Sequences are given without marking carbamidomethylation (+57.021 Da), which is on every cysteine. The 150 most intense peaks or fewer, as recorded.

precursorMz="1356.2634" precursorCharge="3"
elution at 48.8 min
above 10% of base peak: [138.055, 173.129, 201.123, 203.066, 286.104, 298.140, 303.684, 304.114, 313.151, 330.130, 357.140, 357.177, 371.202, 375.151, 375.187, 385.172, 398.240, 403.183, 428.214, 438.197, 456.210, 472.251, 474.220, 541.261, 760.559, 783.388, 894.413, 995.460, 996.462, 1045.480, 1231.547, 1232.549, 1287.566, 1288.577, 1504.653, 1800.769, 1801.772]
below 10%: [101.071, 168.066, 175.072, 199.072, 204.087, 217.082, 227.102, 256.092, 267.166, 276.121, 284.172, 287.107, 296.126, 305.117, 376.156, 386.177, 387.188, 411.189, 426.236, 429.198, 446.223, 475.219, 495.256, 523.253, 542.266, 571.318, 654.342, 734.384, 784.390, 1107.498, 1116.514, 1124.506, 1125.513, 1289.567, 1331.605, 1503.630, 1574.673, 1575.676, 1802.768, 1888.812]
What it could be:
1. SDTVAPGTGIDLEFDADVQTM(ox)SPEASEYETCYVTSHK (very likely, 90%)
Elemental formula: C172H260N42O68S2 | From protein: Cleavage stimulation factor subunit 1 (CSTF1, Q05048) | Observed mass: 4065.768 Da | Stretches of unproven order: S1-D2, P6-S22, P23-E24, S26-E27, H36-K37
Interpreted peaks: 284.172 = y2; 371.202 = y3; 472.251 = y4; 571.318 = y5; 734.384 = y6; 894.413 = y7; 995.460 = y8; 1124.506 = y9; 1287.566 = y10; 1503.630 = y12; 1574.673 = y13; 1800.769 = y15; 203.066 = b2; 304.114 = b3; 403.183 = b4; 474.220 = b5; 286.104 = b3-H2O; 385.172 = b4-H2O; 456.210 = b5-H2O; 175.072 = a2; 276.121 = a3; 375.187 = a4; 446.223 = a5; 173.129 = TV-CO internal; 199.072 = DT-H2O internal; 201.123 = TV internal; 217.082 = DT internal; 227.102 = PE internal; 298.140 = PEA internal; 313.151 = PGTG internal; 387.188 = DTVA internal; 426.236 = PGTGI internal; 541.261 = PGTGID internal; 101.071 = Imm-Q; 287.107 = b3-H2O 13C; 305.117 = b3 13C; 386.177 = b4-H2O 13C; 475.219 = b5 13C; 542.266 = PGTGID internal 13C; 996.462 = y8 13C; 1125.513 = y9 13C; 1288.577 = y10 13C; 1575.676 = y13 13C; 1801.772 = y15 13C; 1802.768 = y15 13C2

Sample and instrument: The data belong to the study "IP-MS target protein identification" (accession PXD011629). Monoclonal antibodies were used to immunoprecipitate their target proteins from cell culture extracts, maize or zebrafish tissue lysates. The specific bands, identified by comparison with a negative antibody control on SDS-PAGE and Western blot, were excised and analysed by LC-MS/MS to identify the antigen. Recorded for this sample: material: SDS-PAGE gel band of immunoprecipitate; treatment: immunoprecipitation with monoclonal antibody; extract: antibody pull-down, in-gel digest. Proteolytic enzyme: trypsin. Frag. method: HCD.